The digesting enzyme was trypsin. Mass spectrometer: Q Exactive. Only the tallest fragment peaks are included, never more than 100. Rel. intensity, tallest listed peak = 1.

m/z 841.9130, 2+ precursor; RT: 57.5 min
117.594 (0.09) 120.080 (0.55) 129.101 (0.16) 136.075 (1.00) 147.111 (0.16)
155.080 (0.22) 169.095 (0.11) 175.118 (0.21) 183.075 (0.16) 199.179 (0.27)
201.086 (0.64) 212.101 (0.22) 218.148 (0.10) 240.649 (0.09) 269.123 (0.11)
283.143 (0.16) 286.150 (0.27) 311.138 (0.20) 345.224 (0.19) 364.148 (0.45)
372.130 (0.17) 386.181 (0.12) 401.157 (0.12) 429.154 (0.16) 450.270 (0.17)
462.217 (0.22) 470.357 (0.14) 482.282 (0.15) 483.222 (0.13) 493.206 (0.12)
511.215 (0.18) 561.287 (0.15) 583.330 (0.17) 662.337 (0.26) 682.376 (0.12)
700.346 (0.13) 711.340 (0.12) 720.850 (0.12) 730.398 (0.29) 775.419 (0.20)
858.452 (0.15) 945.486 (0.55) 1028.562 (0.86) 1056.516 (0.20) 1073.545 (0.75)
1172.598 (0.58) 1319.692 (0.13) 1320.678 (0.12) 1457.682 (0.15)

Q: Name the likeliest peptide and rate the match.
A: EAYFVQSQFTHGLR
Match confidence: confident

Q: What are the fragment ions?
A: 136.075 [Imm-Y], 1073.545 [y9], 201.086 [b2], 1172.598 [y10], 120.080 [Imm-F], 945.486 [y8], 364.148 [b3], 730.398 [y6], 175.118 [y1], 311.138 [YF internal], 1056.516 [y9-17], 345.224 [y3], 511.215 [b4], 583.330 [y5], 183.075 [b2-18], 283.143 [YF-28 internal], 482.282 [y4], 858.452 [y7], 483.222 [a4], 1319.692 [y11], 493.206 [b4-18], 386.181 [FTH internal]

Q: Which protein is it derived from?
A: Pentapeptide repeat-containing protein (NITMOv2_1338, A0A0K2G9W8), residues 181 to 194.